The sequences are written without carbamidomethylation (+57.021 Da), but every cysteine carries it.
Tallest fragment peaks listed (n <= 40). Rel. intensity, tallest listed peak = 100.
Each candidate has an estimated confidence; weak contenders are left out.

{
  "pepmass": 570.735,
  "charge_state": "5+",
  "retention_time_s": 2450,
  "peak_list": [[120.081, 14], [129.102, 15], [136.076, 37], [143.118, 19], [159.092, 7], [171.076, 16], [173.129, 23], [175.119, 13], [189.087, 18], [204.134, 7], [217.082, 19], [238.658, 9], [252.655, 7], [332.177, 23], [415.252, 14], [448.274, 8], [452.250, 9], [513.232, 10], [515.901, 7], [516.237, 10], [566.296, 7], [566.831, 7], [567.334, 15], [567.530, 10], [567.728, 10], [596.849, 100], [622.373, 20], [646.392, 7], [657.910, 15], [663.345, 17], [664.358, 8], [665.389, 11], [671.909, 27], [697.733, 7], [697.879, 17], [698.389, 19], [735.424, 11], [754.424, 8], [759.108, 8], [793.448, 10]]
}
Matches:
1. HRPLAAITRVQVLSDHRLAQVELAR - 0.90
Molecular formula: C124H213N43O34
Share of listed intensity explained: 42%
Cleavages seen: 9 of 24
Protein: Galectin (GRIFIN, E1BEM8)
Neutral mass: 2848.639 Da
Order not shown by the fragments: H1-L4, T8-Q11, S14-D15, H16-A24
Peak assignments: 175.119 y(1), 252.655 b(4) 2+, 415.252 b(11) 3+, 448.274 b(12) 3+, 596.849 y(10) 2+, 622.373 b(11) 2+, 671.909 b(12) 2+, 697.733 y(18) 3+, 697.879 y(12) 2+, 698.389 y(6)-NH3, 735.424 y(19) 3+, 754.424 y(13) 2+, 759.108 y(20) 3+

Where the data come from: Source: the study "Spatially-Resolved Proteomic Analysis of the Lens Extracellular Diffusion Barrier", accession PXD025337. organism=Bos taurus. The sample: material: lens cortex (laser capture microdissected). Enzymatic digestion was performed using trypsin. Data were collected with HCD fragmentation on Q Exactive Plus.